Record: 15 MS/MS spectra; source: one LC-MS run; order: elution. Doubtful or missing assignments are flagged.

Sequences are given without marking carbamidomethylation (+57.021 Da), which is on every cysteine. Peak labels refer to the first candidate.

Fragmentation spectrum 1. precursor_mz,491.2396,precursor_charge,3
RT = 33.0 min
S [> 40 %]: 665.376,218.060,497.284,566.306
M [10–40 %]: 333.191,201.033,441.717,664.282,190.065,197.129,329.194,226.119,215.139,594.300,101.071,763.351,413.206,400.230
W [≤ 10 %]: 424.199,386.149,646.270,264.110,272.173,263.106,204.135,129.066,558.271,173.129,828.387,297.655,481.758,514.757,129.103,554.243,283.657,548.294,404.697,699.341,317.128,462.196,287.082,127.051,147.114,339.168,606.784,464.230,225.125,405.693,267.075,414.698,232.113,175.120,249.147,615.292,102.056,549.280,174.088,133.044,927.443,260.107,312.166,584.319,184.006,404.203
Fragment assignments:
* 101.071 = Q immonium
* 102.056 = a1
* 129.103 = y1-H2O
* 147.114 = y1
* 204.135 = y2
* 215.139 = a2
* 225.125 = b2-H2O
* 339.168 = b3-H2O
* 405.693 = y7-H2O^2
* 414.698 = y7^2
* 464.230 = y8^2
* 514.757 = y9^2
* 558.271 = y10^2
* 606.784 = y11-NH3^2
* 615.292 = y11^2
* 699.341 = y6
* 828.387 = y7
* 927.443 = y8
Peptide: EINSTVEHQTEGK, good, 90%
Molecular formula: C60H98N18O25; Monoisotopic mass: 1470.6951 Da; Precursor error: +1.3 ppm; Explained intensity: 12%; Backbone bonds with an ion: 8 of 12; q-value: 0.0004

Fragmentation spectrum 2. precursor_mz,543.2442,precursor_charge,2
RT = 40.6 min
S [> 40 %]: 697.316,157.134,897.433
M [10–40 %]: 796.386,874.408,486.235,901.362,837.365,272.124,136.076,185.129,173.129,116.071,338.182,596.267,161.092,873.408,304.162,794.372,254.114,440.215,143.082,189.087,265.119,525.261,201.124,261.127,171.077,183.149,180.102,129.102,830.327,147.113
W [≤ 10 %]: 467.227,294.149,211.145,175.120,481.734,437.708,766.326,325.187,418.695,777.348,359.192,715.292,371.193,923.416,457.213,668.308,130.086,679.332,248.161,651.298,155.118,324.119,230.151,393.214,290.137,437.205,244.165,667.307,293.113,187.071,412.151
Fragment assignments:
* 129.102 = y1-H2O
* 130.086 = y1-NH3
* 136.076 = Y immonium
* 147.113 = y1
* 157.134 = a2
* 185.129 = b2
* 230.151 = y2-CH4SO
* 294.149 = y2
* 371.193 = b4
* 393.214 = y3-CH4SO
* 457.213 = y3
* 651.298 = y5-CH4SO
* 715.292 = y5
* 766.326 = y6-CH4SO
* 830.327 = y6
* 837.365 = y7-CH4SO
* 901.362 = y7
Peptide: AIADEEYM[Oxidation]K, firm, 99%
Molecular formula: C46H72N10O18S; Monoisotopic mass: 1084.4747 Da; Precursor error: -0.8 ppm; Explained intensity: 29%; Backbone bonds with an ion: 6 of 8; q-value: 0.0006
Another precursor seems to contribute: STTVTEEYR [z=2] - y1 175.120, b2 189.087, b3 290.137, y2 338.182, y3 467.227, y4 596.267, y5 697.316, y6 796.386, y7 897.433

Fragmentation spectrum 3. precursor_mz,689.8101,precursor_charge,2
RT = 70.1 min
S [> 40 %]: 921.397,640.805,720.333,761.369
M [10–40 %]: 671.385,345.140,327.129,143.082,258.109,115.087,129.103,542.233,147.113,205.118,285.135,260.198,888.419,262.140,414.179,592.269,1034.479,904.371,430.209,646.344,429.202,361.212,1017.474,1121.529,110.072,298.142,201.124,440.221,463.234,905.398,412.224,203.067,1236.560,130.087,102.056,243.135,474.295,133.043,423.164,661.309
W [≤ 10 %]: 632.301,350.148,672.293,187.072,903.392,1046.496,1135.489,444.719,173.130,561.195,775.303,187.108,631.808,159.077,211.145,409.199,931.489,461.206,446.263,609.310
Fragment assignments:
* 115.087 = a2
* 129.103 = y1-H2O
* 130.087 = y1-NH3
* 133.043 = C(cam) immonium
* 143.082 = b2
* 147.113 = y1
* 159.077 = int(AD-CO)
* 173.130 = int(SI-CO)
* 187.072 = int(AD)
* 201.124 = int(SI)
* 203.067 = int(DS)
* 258.109 = b3
* 262.140 = y2
* 327.129 = b4-H2O
* 345.140 = b4
* 361.212 = y3
* 440.221 = b5-H2O
* 461.206 = y8^2
* 474.295 = y4
* 646.344 = y6
* 761.369 = y7
* 903.392 = y8-H2O
* 904.371 = y8-NH3
* 921.397 = y8
* 1017.474 = y9-NH3
* 1034.479 = y9
* 1121.529 = y10
* 1236.560 = y11
Peptide: AADSICDGDLVDK, firm, 99%
Molecular formula: C55H91N15O24S; Monoisotopic mass: 1377.6082 Da; Precursor error: -1.9 ppm; Explained intensity: 51%; Backbone bonds with an ion: 10 of 12; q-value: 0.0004

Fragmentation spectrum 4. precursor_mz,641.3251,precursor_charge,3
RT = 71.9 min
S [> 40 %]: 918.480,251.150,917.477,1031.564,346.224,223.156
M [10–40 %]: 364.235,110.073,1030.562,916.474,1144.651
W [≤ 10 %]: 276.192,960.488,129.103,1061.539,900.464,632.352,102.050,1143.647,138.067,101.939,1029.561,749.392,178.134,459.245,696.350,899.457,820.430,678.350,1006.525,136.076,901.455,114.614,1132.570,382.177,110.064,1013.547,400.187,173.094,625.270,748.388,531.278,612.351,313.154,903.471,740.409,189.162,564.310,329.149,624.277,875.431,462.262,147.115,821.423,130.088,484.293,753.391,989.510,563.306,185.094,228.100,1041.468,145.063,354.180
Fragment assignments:
* 110.073 = H immonium
* 129.103 = y1-H2O
* 130.088 = y1-NH3
* 136.076 = Y immonium
* 145.063 = b2
* 147.115 = y1
* 228.100 = b3-H2O
* 329.149 = b4-H2O
* 400.187 = b5-H2O
* 484.293 = y4
* 531.278 = b6
* 612.351 = y5
* 696.350 = y13^2
* 740.409 = y6
* 903.471 = y7
* 960.488 = y8
* 1061.539 = y9
* 1132.570 = y10
Peptide: SGTTAISATATGYQQSHLK, good, 90%
Molecular formula: C81H132N24O30; Monoisotopic mass: 1920.9541 Da; Precursor error: -0.3 ppm; Explained intensity: 12%; Backbone bonds with an ion: 10 of 18; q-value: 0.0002

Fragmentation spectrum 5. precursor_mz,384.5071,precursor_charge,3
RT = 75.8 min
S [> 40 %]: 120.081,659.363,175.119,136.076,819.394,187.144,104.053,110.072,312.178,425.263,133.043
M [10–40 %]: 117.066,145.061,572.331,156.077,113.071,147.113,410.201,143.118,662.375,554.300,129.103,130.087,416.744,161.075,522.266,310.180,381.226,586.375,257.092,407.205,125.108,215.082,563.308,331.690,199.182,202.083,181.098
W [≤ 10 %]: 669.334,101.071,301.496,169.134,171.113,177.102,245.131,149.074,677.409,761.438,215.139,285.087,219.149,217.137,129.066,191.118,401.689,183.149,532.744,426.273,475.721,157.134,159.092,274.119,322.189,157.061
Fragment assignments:
* 104.053 = M immonium
* 110.072 = H immonium
* 117.066 = a2
* 120.081 = F immonium
* 133.043 = C(cam) immonium
* 145.061 = b2
* 175.119 = y1
* 202.083 = b3
* 312.178 = y2
* 401.689 = y6-NH3^2
* 410.201 = y6^2
* 425.263 = y3
* 475.721 = y7^2
* 532.744 = y9^2
* 572.331 = y4
* 659.363 = y5
* 819.394 = y6
Peptide: SGGMCSFLHR, firm, 99%
Molecular formula: C47H74N16O14S2; Monoisotopic mass: 1150.5012 Da; Precursor error: -1.5 ppm; Explained intensity: 49%; Backbone bonds with an ion: 9 of 9; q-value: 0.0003

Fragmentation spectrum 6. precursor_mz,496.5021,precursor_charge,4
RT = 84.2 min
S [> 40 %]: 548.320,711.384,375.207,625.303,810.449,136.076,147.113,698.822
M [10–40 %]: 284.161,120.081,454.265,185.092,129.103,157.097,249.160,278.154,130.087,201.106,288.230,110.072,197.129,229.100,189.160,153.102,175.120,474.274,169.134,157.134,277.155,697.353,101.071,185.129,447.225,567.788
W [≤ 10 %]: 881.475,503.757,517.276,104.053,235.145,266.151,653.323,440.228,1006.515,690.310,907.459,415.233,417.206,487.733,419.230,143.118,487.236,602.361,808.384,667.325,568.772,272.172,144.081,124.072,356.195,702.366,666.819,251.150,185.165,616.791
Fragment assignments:
* 101.071 = Q immonium
* 104.053 = M immonium
* 110.072 = H immonium
* 129.103 = y1-H2O
* 130.087 = y1-NH3
* 136.076 = Y immonium
* 147.113 = y1
* 249.160 = a2
* 277.155 = b2
* 278.154 = y2
* 375.207 = y3
* 417.206 = b10^3
* 474.274 = y4
* 503.757 = b8^2
* 567.788 = b9^2
* 616.791 = b10-NH3^2
* 625.303 = b10^2
* 690.310 = b11-NH3^2
* 698.822 = b11^2
* 808.384 = b6
* 1006.515 = b8
Peptide: LYEQHHVVQDM[Oxidation]LVPMK, firm, 99%
Molecular formula: C88H139N23O25S2; Monoisotopic mass: 1981.9754 Da; Precursor error: +2.0 ppm; Explained intensity: 41%; Backbone bonds with an ion: 10 of 15; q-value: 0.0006

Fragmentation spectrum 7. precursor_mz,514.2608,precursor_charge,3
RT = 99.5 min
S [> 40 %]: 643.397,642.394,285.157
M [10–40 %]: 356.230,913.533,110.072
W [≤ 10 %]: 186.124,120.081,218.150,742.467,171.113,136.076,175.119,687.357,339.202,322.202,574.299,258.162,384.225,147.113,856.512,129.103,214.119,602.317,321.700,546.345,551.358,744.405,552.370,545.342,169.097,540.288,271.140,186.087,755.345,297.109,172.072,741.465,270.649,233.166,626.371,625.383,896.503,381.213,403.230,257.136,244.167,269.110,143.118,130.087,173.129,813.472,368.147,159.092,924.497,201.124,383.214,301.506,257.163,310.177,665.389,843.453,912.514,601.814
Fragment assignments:
* 110.072 = H immonium
* 120.081 = F immonium
* 175.119 = y1
* 257.136 = a2
* 270.649 = y4^2
* 403.230 = y3
* 540.288 = y4
* 687.357 = y5
* 755.345 = b7
* 843.453 = y7
Peptide: HFLADNGVFHVER, good, 90%
Molecular formula: C70H101N21O19; Monoisotopic mass: 1539.7583 Da; Precursor error: +1.5 ppm; Explained intensity: 10%; Backbone bonds with an ion: 6 of 12; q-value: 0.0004
Another precursor seems to contribute: LGNVPSGILR [z=2] - b2 171.113, b3 285.157, b4 384.225, y5 545.342, y6 642.394, y7 741.465

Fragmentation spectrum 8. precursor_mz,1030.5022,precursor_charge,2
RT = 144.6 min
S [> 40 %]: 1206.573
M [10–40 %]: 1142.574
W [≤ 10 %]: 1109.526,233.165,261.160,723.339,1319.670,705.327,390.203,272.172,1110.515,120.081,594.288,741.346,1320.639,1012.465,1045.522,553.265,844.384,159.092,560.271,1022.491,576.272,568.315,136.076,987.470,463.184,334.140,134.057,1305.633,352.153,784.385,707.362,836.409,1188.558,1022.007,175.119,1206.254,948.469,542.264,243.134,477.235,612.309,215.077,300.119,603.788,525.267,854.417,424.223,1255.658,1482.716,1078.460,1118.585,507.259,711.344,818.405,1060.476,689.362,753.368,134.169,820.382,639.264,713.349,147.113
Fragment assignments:
* 120.081 = F immonium
* 136.076 = Y immonium
* 147.113 = y1
* 233.165 = a2
* 243.134 = int(LE)
* 261.160 = b2
* 334.140 = int(STY-H2O)
* 352.153 = int(STY)
* 390.203 = b3
* 477.235 = b4
* 560.271 = b5-H2O
* 568.315 = int(PPPYI)
* 603.788 = y10^2
* 639.264 = y5
* 713.349 = a6
* 723.339 = b6-H2O
* 741.346 = b6
* 948.469 = y8-CH4SO
* 1012.465 = y8
* 1045.522 = y9-CH4SO
* 1109.526 = y9
* 1142.574 = y10-CH4SO
* 1188.558 = y10-H2O
* 1206.573 = y10
* 1255.658 = y11-CH4SO
* 1482.716 = y12
Peptide: FLESTYIPPPYISEM[Oxidation]EK, firm, 99%
Molecular formula: C96H142N18O30S; Monoisotopic mass: 2058.9860 Da; Precursor error: +1.9 ppm; Explained intensity: 66%; Backbone bonds with an ion: 10 of 16; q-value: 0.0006

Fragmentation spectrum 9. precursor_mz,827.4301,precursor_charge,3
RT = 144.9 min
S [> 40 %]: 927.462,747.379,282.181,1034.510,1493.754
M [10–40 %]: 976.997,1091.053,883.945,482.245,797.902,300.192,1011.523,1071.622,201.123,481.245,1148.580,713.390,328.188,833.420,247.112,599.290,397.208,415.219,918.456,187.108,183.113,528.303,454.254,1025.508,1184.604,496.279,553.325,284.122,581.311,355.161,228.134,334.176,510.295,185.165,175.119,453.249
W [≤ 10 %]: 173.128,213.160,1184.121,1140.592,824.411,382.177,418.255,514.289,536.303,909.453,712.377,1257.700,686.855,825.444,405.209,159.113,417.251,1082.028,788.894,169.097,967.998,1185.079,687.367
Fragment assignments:
* 159.113 = int(SV-CO)
* 169.097 = int(SV-H2O)
* 173.128 = a2
* 175.119 = y1
* 183.113 = b2-H2O
* 185.165 = int(VL-CO)
* 187.108 = int(SV)
* 201.123 = b2
* 213.160 = int(VL)
* 282.181 = b3-H2O
* 300.192 = b3
* 328.188 = int(VLD)
* 405.209 = y3
* 415.219 = int(SVLD)
* 510.295 = b5-H2O
* 528.303 = b5
* 599.290 = y5
* 712.377 = y6
* 747.379 = y13^2
* 788.894 = y14-H2O^2
* 797.902 = y14^2
* 824.411 = y15-H2O^2
* 833.420 = y15^2
* 883.945 = y16^2
* 918.456 = y17-H2O^2
* 927.462 = y17^2
* 967.998 = y18-H2O^2
* 976.997 = y18^2
* 1011.523 = y9
* 1025.508 = y19-H2O^2
* 1034.510 = y19^2
* 1091.053 = y20^2
* 1140.592 = y21^2
* 1148.580 = y10
* 1493.754 = y13
Peptide: ISVLDVSTATPTFHGELIGHTER, firm, 99%
Molecular formula: C109H174N30O36; Monoisotopic mass: 2479.2707 Da; Precursor error: -0.9 ppm; Explained intensity: 70%; Backbone bonds with an ion: 15 of 22; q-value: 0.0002

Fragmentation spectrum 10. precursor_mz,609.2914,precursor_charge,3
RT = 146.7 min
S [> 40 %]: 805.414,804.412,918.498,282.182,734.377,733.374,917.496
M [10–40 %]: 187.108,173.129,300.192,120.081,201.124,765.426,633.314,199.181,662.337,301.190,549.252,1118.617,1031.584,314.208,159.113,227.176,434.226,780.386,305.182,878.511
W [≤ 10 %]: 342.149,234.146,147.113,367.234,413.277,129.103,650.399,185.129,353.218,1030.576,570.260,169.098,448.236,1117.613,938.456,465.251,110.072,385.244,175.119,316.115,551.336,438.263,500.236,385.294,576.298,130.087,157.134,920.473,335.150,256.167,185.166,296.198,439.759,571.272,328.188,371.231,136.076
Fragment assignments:
* 120.081 = F immonium
* 173.129 = a2
* 175.119 = y1
* 201.124 = b2
* 296.198 = b3-H2O
* 314.208 = b3
* 335.150 = y2
* 448.236 = y3
* 576.298 = y4
* 633.314 = y5
* 780.386 = y6
* 938.456 = y8
Peptide: SLLLDCGEGTFGQLCR, firm, 99%
Molecular formula: C76H124N22O26S2; Monoisotopic mass: 1824.8499 Da; Precursor error: +1.4 ppm; Explained intensity: 15%; Backbone bonds with an ion: 9 of 15; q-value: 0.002
Another precursor seems to contribute: VSILAAIDEASK [z=2] - y1 147.113, b2 187.108, y2 234.146, b3 300.192, y3 305.182, b4 413.277, y4 434.226, y5 549.252, y6 662.337, y7 733.374, y8 804.412, y9 917.496, y10 1030.576, y11 1117.613

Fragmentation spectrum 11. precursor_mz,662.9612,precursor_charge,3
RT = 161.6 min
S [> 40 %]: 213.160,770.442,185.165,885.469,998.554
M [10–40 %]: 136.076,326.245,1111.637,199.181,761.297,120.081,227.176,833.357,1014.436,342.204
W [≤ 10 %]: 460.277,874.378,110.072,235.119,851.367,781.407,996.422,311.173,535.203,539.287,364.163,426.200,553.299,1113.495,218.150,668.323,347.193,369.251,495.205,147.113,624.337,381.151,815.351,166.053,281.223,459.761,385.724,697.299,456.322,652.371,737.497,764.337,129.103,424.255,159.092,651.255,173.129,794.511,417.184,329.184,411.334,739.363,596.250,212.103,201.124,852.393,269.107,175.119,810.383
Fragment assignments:
* 110.072 = H immonium
* 136.076 = Y immonium
* 159.092 = W immonium
* 166.053 = y1
* 235.119 = b2
* 381.151 = y6^2
* 417.184 = b7-H2O^2
* 535.203 = y4
* 651.255 = b5
* 697.299 = y6-CH4SO
* 761.297 = y6
* 764.337 = b6
* 810.383 = y7-CH4SO
* 833.357 = b7-H2O
* 851.367 = b7
* 874.378 = y7
* 996.422 = b8-H2O
* 1014.436 = b8
* 1113.495 = b9
Peptide: HPWDDISYVLPEHMTM[Oxidation], tentative, 60%; or HPWDDISYVLPEHM[Oxidation]TM, tentative, 40%
Another precursor seems to contribute: VLLIDPNVLEAK [z=2] - y1 147.113, b2 213.160, y2 218.150, b3 326.245, y3 347.193, y4 460.277, y7 770.442, y8 885.469, y9 998.554, y10 1111.637

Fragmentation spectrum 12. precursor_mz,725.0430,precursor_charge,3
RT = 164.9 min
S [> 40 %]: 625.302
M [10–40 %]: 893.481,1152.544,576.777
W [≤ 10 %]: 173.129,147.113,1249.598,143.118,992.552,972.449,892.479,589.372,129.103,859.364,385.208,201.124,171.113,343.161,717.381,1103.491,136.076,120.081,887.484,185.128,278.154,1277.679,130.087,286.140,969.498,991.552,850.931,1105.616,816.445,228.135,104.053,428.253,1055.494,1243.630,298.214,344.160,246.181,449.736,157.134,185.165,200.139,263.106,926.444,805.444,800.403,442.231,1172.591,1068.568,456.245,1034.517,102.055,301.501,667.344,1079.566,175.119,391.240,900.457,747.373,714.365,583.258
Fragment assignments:
* 102.055 = E immonium
* 104.053 = M immonium
* 129.103 = y1-H2O
* 130.087 = y1-NH3
* 147.113 = y1
* 449.736 = b8^2
* 717.381 = y7
* 816.445 = y8
* 887.484 = y9
* 969.498 = b9
* 1034.517 = y10
* 1068.568 = b10
Peptide: KVEEQVQGAVAM[Oxidation]AVADLAAEK, good, 90%
Molecular formula: C92H157N25O33S; Monoisotopic mass: 2172.1096 Da; Precursor error: -1.1 ppm; Explained intensity: 12%; Backbone bonds with an ion: 8 of 20; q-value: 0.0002
Another precursor seems to contribute: GIGDLVSTDPFVVK [z=2] - b2 171.113, b3 228.135, y2 246.181, b4 343.161, b5 456.245, y5 589.372, y7 805.444, y8 892.479, y9 991.552

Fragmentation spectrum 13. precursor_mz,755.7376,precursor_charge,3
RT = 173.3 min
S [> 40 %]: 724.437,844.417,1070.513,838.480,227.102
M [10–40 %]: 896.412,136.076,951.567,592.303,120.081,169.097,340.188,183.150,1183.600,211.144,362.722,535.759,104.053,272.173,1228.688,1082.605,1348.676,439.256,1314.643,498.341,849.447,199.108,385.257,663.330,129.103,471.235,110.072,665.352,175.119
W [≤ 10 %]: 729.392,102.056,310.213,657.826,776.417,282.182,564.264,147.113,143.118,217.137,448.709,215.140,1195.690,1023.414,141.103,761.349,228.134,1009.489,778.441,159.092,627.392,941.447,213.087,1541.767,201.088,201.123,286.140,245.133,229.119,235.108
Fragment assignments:
* 102.056 = E immonium
* 104.053 = M immonium
* 175.119 = y1
* 183.150 = int(LP-CO)
* 199.108 = int(PE-CO)
* 201.123 = int(LD-CO)
* 211.144 = int(LP)
* 213.087 = int(DP)
* 215.140 = int(TL)
* 217.137 = int(LM-CO)
* 227.102 = int(PE)
* 228.134 = int(LN)
* 229.119 = int(LD)
* 245.133 = int(LM)
* 272.173 = y2
* 340.188 = int(PEL)
* 362.722 = y6^2
* 385.257 = y3
* 471.235 = b9^2
* 498.341 = y4
* 535.759 = b10^2
* 592.303 = b11^2
* 657.826 = b12^2
* 724.437 = y6
* 729.392 = b7
* 838.480 = y7
* 844.417 = b8
* 951.567 = y8
* 1070.513 = b10
* 1082.605 = y9
* 1183.600 = b11
* 1195.690 = y10
* 1314.643 = b12
* 1541.767 = b14
Peptide: SRPSSTLDPELMLNPEILPR, firm, 99%
Molecular formula: C98H165N27O32S; Monoisotopic mass: 2264.1835 Da; Precursor error: +3.3 ppm; Explained intensity: 67%; Backbone bonds with an ion: 12 of 19; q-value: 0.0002

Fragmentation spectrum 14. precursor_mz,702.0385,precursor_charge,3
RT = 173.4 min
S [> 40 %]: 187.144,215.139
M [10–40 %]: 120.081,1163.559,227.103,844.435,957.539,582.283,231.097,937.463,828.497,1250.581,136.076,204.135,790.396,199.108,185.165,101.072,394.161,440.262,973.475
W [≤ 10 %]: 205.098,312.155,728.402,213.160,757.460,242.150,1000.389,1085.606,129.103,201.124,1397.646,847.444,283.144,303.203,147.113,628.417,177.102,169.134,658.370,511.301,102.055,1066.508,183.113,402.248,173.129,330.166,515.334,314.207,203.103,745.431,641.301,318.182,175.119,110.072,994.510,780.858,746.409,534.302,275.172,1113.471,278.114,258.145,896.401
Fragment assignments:
* 101.072 = Q immonium
* 102.055 = E immonium
* 120.081 = F immonium
* 129.103 = y1-H2O
* 147.113 = y1
* 185.165 = a2
* 213.160 = b2
* 258.145 = y2-NH3
* 275.172 = y2
* 582.283 = y10^2
* 728.402 = b7-NH3
* 745.431 = b7
* 790.396 = y7
* 937.463 = y8
* 1066.508 = y9
* 1163.559 = y10
Peptide: LVLNTFGPVPEFSGEIEQK, good, 90%
Molecular formula: C97H150N22O30; Monoisotopic mass: 2103.0888 Da; Precursor error: +2.3 ppm; Explained intensity: 26%; Backbone bonds with an ion: 8 of 18; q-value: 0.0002

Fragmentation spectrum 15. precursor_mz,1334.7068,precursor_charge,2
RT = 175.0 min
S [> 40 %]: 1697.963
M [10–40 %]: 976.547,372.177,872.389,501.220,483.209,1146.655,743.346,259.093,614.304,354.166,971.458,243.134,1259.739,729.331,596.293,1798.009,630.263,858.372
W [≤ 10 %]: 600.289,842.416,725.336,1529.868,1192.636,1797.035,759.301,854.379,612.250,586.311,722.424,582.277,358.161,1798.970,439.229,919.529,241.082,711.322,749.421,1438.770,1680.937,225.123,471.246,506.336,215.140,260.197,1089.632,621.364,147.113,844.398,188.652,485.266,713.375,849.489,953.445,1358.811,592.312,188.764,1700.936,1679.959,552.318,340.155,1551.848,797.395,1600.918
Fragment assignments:
* 147.113 = y1
* 215.140 = a2
* 225.123 = b2-H2O
* 241.082 = int(EE-H2O)
* 243.134 = b2
* 259.093 = int(EE)
* 260.197 = y2
* 354.166 = b3-H2O
* 358.161 = int(EEV)
* 372.177 = b3
* 439.229 = int(PAGNV)
* 471.246 = int(LEEV)
* 483.209 = b4-H2O
* 501.220 = b4
* 506.336 = y4
* 552.318 = int(PAGNVL)
* 586.311 = a5
* 596.293 = b5-H2O
* 614.304 = b5
* 621.364 = y5
* 725.336 = b6-H2O
* 743.346 = b6
* 749.421 = y6
* 844.398 = a7
* 849.489 = y17^2
* 854.379 = b7-H2O
* 872.389 = b7
* 919.529 = y8
* 953.445 = b8-H2O
* 971.458 = b8
* 976.547 = y9
* 1089.632 = y10
* 1146.655 = y11
* 1259.739 = y12
* 1358.811 = y13
* 1529.868 = y15
* 1600.918 = y16
* 1679.959 = y17-H2O
* 1680.937 = y17-NH3
* 1697.963 = y17
* 1797.035 = y18
Peptide: ELEELEEVPAGNVLGIGGLQDFVLK, firm, 99%
Molecular formula: C120H194N28O40; Monoisotopic mass: 2667.4007 Da; Precursor error: -0.6 ppm; Explained intensity: 78%; Backbone bonds with an ion: 20 of 24; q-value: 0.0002

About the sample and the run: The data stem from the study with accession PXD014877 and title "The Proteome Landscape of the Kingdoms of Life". A survey of the proteomes of about 100 taxonomically diverse organisms from all kingdoms of life (bacteria, archaea, protists, fungi, plants, animals), measured with one standardized workflow using a microstructured chromatography column. Eukaryotic digests were split into 8 high-pH reversed-phase fractions, while prokaryotes were measured as single runs. The data are used to compare proteome composition across species and to train peptide property prediction. Digestion enzyme: trypsin. Fragmentation was carried out by HCD, with Q Exactive as the instrument.